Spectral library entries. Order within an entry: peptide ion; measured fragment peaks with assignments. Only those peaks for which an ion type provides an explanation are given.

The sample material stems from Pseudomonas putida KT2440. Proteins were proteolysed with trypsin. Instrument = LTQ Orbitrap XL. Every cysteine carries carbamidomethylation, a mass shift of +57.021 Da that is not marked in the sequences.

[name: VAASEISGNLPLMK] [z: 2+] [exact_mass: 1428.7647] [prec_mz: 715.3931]
| m/z | intensidade | atribuição |
| --- | --- | --- |
| 129.102 | 91 | y1-H2O |
| 143.118 | 67 | a2 |
| 147.113 | 19 | y1 |
| 171.113 | 100 | b2 |
| 242.148 | 9 | b3 |
| 488.288 | 87 | y4 |
| 772.432 | 51 | y7 |
| 859.467 | 93 | y8 |
| 972.557 | 52 | y9 |
| 1188.625 | 30 | y11 |
Reliability: strong

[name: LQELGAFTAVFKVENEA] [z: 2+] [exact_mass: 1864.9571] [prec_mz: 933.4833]
| m/z | intensidade | atribuição |
| --- | --- | --- |
| 225.123 | 28 | b2-NH3 |
| 242.149 | 100 | b2 |
| 244.092 | 12 | EN internal |
| 258.107 | 11 | QE internal |
| 371.192 | 80 | b3 |
| 689.345 | 21 | y6 |
| 836.419 | 34 | y7 |
| 1006.503 | 12 | y9 |
| 1107.561 | 18 | y10 |
| 1254.626 | 27 | y11 |
| 1382.701 | 25 | y13 |
| 1383.699 | 30 | y13 isotope |
Reliability: very strong

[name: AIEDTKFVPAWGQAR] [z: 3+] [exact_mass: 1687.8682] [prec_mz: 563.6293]
| m/z | intensidade | atribuição |
| --- | --- | --- |
| 120.081 | 5 | imm F |
| 157.133 | 100 | a2 |
| 159.091 | 18 | imm W |
| 175.119 | 5 | y1 |
| 185.128 | 36 | b2 |
| 393.204 | 12 | y7 2+ |
| 429.197 | 10 | b4 |
| 431.235 | 38 | y4 |
| 617.312 | 49 | y5 |
| 688.349 | 26 | y6 |
| 785.404 | 97 | y7 |
| 805.407 | 9 | b7 |
| 1031.540 | 9 | y9 |
Reliability: very strong